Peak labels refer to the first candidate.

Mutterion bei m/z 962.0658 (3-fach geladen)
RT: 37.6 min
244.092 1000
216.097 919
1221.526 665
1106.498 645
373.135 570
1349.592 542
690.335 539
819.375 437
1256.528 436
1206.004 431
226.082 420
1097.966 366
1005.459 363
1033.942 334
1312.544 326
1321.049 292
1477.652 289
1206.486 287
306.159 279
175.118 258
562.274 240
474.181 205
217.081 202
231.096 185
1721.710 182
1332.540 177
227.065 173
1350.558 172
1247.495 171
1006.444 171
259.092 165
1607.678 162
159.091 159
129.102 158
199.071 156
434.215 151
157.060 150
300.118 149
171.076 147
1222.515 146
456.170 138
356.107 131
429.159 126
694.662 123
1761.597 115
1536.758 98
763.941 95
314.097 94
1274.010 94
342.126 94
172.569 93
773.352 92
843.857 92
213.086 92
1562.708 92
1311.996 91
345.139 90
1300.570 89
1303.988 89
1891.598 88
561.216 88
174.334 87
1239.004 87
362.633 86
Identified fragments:
Imm-W	159.09
y1	175.12
int(SE-H2O)	199.07
int(ET-H2O)	213.09
a2	216.10
int(SE)	217.08
b2-H2O	226.08
b2-NH3	227.07
int(ET)	231.10
b2	244.09
int(EE)	259.09
y2	306.16
a3	345.14
b3-NH3	356.11
b3	373.14
y3	434.22
b4-H2O	456.17
b4	474.18
b5	561.22
y4	562.27
y5	690.34
y6	819.38
y7	1005.46
y17 2+	1097.97
y8	1106.50
y19 2+	1206.00
y9	1221.53
y20 2+	1256.53
y21-NH3 2+	1312.54
y21 2+	1321.05
y10	1349.59
Suggested sequence: NEETSEESQEDEKQDTWEQQQMR
Chance of being right: 0.99
Modified residues: none
Formula: C114H174N34O52S
Protein: Intron Large complex component GCFC2 (GCFC2, P16383)
Neutral mass: 2883.176 Da
Residues whose order the peaks leave open: N1-E2, E7-K13

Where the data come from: The specimen is from Homo sapiens. Recorded for this sample: clinical group: histologically normal; time: adult; material: B cells; extract: basic reversed-phase peptide fractionation; method: basic reversed-phase fractionation, LTQ Orbitrap Elite; fraction: 11. Protease for the digest: trypsin. Ions fragmented via HCD.